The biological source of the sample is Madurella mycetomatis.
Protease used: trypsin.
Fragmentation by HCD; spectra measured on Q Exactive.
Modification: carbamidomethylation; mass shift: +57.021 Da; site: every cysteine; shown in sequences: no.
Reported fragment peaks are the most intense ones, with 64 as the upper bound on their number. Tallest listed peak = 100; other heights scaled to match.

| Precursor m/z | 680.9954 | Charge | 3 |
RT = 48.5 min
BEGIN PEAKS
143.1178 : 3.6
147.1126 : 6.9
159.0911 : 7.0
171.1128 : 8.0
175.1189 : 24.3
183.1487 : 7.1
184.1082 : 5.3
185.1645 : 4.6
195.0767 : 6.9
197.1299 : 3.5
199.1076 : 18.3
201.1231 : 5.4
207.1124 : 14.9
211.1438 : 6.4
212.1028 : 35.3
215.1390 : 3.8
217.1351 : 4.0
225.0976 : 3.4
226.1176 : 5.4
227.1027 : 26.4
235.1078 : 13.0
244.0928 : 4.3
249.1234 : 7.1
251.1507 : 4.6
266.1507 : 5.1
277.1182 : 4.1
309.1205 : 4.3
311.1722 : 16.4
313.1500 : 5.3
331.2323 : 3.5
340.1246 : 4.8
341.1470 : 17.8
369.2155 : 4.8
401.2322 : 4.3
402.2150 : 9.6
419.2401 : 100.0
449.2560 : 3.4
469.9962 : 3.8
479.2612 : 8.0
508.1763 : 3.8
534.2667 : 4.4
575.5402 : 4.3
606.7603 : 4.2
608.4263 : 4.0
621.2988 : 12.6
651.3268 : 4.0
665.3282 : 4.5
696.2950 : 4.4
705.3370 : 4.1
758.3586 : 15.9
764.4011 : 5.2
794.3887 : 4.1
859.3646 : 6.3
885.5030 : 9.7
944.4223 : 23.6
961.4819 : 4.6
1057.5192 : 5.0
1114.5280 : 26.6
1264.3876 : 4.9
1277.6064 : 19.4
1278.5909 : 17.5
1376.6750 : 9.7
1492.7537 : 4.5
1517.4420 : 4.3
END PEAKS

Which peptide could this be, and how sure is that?
LPENPNVYGLGEHSDPFR
Estimated probability: 99%

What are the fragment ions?
* 143.1178 = internal GL-CO
* 171.1128 = internal GL
* 175.1189 = y_1
* 183.1487 = a_2
* 184.1082 = internal NP-CO
* 199.1076 = internal PE-CO
* 211.1438 = b_2
* 212.1028 = internal NP
* 225.0976 = internal HS
* 227.1027 = internal PE
* 244.0928 = internal EN
* 311.1722 = internal PNV
* 340.1246 = internal HSD
* 341.1470 = internal PEN
* 401.2322 = y_3-H2O
* 402.2150 = y_3-NH3
* 419.2401 = y_3
* 534.2667 = y_4
* 621.2988 = y_5
* 665.3282 = b_6
* 758.3586 = y_6
* 764.4011 = b_7
* 794.3887 = y_14++
* 944.4223 = y_8
* 1114.5280 = y_10
* 1376.6750 = y_12

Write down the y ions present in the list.
y1, y3, y4, y5, y6, y8, y10, y12 and y14.